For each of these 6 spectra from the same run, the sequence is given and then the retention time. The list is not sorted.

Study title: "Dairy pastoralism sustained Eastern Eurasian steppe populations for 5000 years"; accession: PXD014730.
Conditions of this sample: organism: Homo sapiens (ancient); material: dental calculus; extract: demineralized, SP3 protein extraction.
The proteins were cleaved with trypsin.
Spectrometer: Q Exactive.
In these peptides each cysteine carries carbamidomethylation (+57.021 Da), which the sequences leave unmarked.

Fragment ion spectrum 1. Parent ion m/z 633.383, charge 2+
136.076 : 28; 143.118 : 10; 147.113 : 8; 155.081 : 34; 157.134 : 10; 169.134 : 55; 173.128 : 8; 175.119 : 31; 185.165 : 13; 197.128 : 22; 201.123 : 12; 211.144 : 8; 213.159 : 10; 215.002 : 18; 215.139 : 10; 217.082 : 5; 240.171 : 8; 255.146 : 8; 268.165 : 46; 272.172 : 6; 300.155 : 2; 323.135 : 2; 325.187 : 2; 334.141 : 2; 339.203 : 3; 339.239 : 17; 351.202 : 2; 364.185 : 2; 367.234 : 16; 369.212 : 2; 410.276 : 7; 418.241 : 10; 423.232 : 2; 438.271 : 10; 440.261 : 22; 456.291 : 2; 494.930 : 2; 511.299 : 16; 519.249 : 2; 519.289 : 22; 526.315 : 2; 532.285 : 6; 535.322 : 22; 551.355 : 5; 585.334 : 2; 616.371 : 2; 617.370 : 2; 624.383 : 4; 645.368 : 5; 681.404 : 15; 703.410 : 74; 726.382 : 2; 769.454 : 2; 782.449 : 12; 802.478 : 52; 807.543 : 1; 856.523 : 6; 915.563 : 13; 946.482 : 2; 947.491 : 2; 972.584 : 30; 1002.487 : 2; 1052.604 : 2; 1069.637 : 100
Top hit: PVPGLVALTGSVR (99%)
What each peak is: internal-PG 155.081, a2 169.134, y1 175.119, internal-LV-CO 185.165, b2 197.128, internal-LV 213.159, internal-LT 215.139, internal-PGL 268.165, b4 351.202, internal-VPGL 367.234, y4 418.241, internal-PGLVA 438.271, y5 519.289, y11-H2O²⁺ 526.315, y11²⁺ 535.322, internal-PGLVAL 551.355, precursor-H2O²⁺ 624.383, y7 703.410, y8 802.478, y9 915.563, y10 972.584, y11-NH3 1052.604, y11 1069.637
tR = 71.3 min

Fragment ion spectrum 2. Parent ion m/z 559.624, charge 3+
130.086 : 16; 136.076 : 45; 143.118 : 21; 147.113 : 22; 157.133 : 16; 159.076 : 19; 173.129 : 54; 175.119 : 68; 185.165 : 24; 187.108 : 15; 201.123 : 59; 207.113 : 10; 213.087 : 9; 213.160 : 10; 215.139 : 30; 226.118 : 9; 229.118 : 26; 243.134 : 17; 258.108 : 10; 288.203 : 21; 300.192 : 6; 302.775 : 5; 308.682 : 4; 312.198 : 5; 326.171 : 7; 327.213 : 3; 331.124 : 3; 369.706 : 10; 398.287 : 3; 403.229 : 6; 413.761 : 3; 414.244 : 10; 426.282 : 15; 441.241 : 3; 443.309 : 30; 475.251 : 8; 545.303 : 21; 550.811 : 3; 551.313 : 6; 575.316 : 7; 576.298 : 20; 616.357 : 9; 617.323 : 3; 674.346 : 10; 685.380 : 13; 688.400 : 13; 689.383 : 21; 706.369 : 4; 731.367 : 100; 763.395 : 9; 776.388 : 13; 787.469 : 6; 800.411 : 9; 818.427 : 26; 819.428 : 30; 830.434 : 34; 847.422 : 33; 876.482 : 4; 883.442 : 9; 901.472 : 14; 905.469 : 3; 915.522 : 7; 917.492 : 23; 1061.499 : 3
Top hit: ARVVW[+3.9949]CAVGEQELR (90%)
What each peak is: y1 175.119, y2 288.203, b5²⁺ 308.682, b3 327.213, a4 398.287, b4 426.282, y4 545.303, b5 616.357, y5 674.346, y6 731.367, b6 776.388, a7 819.428, y7 830.434, b7 847.422, y8 901.472, y9 1061.499
tR = 50.7 min

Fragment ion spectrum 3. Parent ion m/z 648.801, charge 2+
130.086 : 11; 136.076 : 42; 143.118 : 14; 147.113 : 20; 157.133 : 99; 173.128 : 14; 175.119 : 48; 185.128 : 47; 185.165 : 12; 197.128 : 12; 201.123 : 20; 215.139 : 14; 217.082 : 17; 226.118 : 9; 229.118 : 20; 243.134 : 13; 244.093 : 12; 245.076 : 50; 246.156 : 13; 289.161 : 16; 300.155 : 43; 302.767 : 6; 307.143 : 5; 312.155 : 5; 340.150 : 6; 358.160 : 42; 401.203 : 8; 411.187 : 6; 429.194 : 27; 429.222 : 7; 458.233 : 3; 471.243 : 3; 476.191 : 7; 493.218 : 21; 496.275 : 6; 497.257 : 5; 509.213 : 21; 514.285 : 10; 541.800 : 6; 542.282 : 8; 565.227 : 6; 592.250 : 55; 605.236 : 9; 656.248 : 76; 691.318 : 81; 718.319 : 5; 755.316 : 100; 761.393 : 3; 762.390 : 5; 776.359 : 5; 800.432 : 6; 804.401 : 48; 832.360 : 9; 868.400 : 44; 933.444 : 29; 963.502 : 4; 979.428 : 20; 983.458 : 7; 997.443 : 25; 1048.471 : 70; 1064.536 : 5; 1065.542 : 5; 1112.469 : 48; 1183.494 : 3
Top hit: ALDELVM[+31.9898]GM[+15.9949]GGR (90%)
What each peak is: a2 157.133, y1 175.119, b2 185.128, internal-LD-CO 201.123, internal-EL-CO 215.139, internal-DE-CO 217.082, internal-LD 229.118, internal-EL 243.134, internal-DE 245.076, y3 289.161, b3 300.155, internal-LDE-H2O 340.150, internal-LDE 358.160, a4 401.203, b4-H2O 411.187, b4 429.194, y5-CH4SO 429.222, internal-LDEL 471.243, y5-NH3 476.191, y5 493.218, a5 514.285, b5 542.282, y6-CH4SO 592.250, y6 656.248, y7-CH4SO 691.318, y7 755.316, y8-CH4SO 804.401, y8 868.400, y9-CH4SO 933.444, y9-H2O 979.428, y9 997.443, y10-CH4SO 1048.471, y10 1112.469
tR = 47.3 min

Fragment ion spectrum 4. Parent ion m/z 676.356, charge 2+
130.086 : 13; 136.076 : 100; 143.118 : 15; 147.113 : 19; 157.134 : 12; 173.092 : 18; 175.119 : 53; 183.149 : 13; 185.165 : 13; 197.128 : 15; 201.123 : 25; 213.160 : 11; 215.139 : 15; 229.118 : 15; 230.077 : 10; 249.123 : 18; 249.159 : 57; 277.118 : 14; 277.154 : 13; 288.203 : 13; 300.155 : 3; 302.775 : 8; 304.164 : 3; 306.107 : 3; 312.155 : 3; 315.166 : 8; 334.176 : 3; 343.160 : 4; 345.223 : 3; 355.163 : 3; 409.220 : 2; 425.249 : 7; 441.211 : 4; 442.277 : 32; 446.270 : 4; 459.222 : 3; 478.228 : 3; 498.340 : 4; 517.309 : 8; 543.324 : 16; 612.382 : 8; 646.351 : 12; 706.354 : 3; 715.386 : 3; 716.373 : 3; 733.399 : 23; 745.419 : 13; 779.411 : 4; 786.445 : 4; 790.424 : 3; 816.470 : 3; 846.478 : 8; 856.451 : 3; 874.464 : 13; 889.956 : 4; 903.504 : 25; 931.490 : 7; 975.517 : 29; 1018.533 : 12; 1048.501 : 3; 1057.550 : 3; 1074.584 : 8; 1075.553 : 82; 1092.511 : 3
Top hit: YLGDGLW[+3.9949]TPGIR (90%)
What each peak is: imm(Y) 136.076, y1 175.119, internal-GDG 230.077, a2 249.159, b2 277.154, y2 288.203, internal-LW[+3.9949] 304.164, b3 334.176, internal-LGDG 343.160, y3 345.223, y4-NH3 425.249, y4 442.277, y5 543.324, y6-H2O 715.386, y6-NH3 716.373, y6 733.399, y7 846.478, y8 903.504, y9 1018.533, y10-H2O 1057.550, y10 1075.553
tR = 70.2 min

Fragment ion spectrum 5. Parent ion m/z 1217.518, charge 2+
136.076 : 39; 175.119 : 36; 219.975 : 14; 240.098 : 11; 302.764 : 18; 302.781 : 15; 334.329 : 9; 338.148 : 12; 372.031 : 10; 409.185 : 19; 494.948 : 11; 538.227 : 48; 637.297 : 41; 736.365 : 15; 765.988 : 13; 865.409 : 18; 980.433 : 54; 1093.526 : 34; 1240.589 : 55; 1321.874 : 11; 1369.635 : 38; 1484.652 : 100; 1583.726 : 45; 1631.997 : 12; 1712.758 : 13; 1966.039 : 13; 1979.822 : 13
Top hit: EGYEQDEVDEFLDEVVEAM[+31.9898]R (90%)
What each peak is: imm(Y) 136.076, y1 175.119, y2 338.148, y3 409.185, y4 538.227, y5 637.297, y6 736.365, y7 865.409, y8 980.433, y9 1093.526, y10 1240.589, y11 1369.635, y12 1484.652, y13 1583.726, y14 1712.758
tR = 102.0 min

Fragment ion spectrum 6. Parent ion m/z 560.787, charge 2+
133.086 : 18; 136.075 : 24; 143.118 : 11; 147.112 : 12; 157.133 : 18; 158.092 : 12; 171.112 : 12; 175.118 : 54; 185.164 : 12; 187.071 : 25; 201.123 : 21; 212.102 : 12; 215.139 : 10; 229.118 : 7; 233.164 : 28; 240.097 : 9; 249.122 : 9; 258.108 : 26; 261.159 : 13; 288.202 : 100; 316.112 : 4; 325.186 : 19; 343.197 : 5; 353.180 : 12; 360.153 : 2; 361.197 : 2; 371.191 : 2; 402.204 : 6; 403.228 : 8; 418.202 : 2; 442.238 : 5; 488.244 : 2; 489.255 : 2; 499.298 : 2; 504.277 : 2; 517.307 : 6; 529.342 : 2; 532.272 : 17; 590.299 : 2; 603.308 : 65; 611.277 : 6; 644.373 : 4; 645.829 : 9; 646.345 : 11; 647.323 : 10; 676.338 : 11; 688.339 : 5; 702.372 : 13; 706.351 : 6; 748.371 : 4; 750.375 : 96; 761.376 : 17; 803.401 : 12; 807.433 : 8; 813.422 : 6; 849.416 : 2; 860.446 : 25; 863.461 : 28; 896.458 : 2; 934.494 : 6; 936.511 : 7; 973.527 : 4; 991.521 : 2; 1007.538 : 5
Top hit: EGALFAEN[+0.9840]IR (99%)
What each peak is: y1-NH3 158.092, y1 175.118, b2 187.071, internal-N[+0.9840]I-CO 201.123, internal-N[+0.9840]I 229.118, internal-LF-CO 233.164, b3-H2O 240.097, b3 258.108, internal-LF 261.159, y2 288.202, internal-AEN[+0.9840] 316.112, a4 343.197, b4-H2O 353.180, b4 371.191, y3 403.228, y4 532.272, y5 603.308, y6 750.375, y7 863.461, y8 934.494, y9 991.521
tR = 56.5 min